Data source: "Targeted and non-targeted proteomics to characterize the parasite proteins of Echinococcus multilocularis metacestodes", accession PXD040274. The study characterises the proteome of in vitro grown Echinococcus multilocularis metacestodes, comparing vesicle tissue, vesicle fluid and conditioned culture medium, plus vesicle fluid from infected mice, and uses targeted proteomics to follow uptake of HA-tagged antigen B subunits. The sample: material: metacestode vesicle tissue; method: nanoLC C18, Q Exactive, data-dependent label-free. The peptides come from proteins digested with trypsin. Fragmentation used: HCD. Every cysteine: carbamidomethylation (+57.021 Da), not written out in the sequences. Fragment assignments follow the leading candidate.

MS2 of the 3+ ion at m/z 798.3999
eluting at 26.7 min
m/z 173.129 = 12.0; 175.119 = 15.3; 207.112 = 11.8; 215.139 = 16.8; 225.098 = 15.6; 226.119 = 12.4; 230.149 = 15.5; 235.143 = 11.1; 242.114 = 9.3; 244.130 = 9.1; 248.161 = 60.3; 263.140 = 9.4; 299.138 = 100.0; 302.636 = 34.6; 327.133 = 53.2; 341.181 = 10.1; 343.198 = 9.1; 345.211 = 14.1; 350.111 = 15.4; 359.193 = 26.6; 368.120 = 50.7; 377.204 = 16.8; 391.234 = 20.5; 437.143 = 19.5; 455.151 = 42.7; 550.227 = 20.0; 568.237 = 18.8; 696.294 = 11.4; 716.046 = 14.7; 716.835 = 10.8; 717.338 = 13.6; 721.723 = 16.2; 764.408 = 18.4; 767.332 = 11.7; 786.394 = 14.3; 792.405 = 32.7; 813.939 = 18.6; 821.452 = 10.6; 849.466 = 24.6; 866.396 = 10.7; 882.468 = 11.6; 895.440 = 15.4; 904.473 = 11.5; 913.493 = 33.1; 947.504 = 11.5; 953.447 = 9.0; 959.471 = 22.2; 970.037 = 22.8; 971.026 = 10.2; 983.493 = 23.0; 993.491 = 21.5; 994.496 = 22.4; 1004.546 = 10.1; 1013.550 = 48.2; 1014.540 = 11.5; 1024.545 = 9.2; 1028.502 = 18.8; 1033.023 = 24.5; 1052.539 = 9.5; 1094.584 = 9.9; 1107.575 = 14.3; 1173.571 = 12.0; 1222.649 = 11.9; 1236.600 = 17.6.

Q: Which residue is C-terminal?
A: Lysine, K.

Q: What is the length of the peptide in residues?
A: It contains 22 residues.

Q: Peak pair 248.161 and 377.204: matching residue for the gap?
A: The residue mass of glutamate (E) is 129.043, which matches the gap of 129.043.

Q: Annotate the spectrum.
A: 248.161 [y2 +TK] | 377.204 [y3 +E] | 1173.571 [y11] | 764.408 [y14^2 +VVR] | 813.939 [y15^2 +V] | 849.466 [y16^2 +A] | 913.493 [y17^2 +Q] | 970.037 [y18^2 +L] | 1013.550 [y19^2 +S] | 721.723 [y20^3 +H] | 368.120 [b3 +DDH] | 455.151 [b4 +S] | 568.237 [b5 +L] | 696.294 [b6 +Q] | 767.332 [b7 +A] | 866.396 [b8 +V] | 895.440 [b17^2] | 959.471 [b18^2 +Q] | 230.149 [y2-H2O] | 359.193 [y3-H2O] | 904.473 [y17-H2O^2] | 1004.546 [y19-H2O^2] | 350.111 [b3-H2O] | 437.143 [b4-H2O] | 550.227 [b5-H2O] | 792.405 [prec-H2O^3] | 225.098 [int(HS)] | 226.119 [int(SGV-H2O)] | 242.114 [int(PSG)] | 244.130 [int(SGV)] | 341.181 [int(PSGV)]

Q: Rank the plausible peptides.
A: DDHSLQAVVVRPSGVNDQVETK
Reliability: 90%